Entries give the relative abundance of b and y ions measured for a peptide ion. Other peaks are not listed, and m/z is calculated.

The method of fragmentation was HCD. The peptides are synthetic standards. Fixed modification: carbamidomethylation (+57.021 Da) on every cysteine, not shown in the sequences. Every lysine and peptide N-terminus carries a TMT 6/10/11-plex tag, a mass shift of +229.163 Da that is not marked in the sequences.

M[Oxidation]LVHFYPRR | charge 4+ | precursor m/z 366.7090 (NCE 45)
175.119	100	y1
214.640	13	y3++
292.493	5	y6+++
296.172	12	y4++
331.220	2	y2
369.706	20	y5++
377.206	57	b1
428.273	15	y3
438.235	7	y6++
490.290	10	b2
589.358	2	b3
591.336	6	y4
738.405	4	y5

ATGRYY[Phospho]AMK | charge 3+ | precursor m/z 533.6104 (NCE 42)
301.207	33	b1
308.192	45	b4++
376.276	100	y1
389.724	8	b5++
402.255	21	b2
459.276	23	b3
507.316	91	y2
511.239	15	b6++
546.758	14	b7++
570.777	5	y6++
578.353	67	y3
612.278	10	b8++
615.378	6	b4
649.812	14	y8++
821.383	23	y4
984.446	15	y5

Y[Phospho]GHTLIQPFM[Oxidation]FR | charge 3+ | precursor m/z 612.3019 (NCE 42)
175.119	17	y1
322.187	11	y2
334.144	100	b3++
357.176	2	y5++
384.668	65	b4++
441.210	14	b5++
469.223	2	y3
473.200	8	b1
497.752	4	b6++
530.221	12	b2
561.781	2	b7++
616.291	4	y4
667.280	22	b3
713.344	17	y5
768.328	5	b4
841.403	3	y6
881.412	4	b5
954.487	2	y7
994.496	2	b6
1122.555	1	b7

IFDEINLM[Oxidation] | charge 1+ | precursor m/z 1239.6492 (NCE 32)
166.053	2	y1
279.137	2	y2
343.254	32	b1
393.180	2	y3
490.323	19	b2
605.350	88	b3
734.392	100	b4
847.476	52	b5
961.519	70	b6
1074.603	31	b7

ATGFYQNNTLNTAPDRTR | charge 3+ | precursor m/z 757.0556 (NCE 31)
216.638	100	y3++
606.345	67	b4
769.408	67	b5
897.467	67	b6
984.980	33	y17++

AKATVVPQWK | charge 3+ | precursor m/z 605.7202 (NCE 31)
329.736	2	b2++
345.710	1	y3++
365.255	3	b3++
376.276	10	y1
394.237	34	y4++
415.779	18	b4++
443.771	4	y5++
465.313	54	b5++
514.847	100	b6++
562.355	22	y2
563.373	7	b7++
627.403	7	b8++
690.414	8	y3
720.442	1	b9++
757.977	1	y9++
787.466	74	y4
886.535	7	y5
929.618	13	b5
985.603	2	y6
1028.687	25	b6
1086.651	1	y7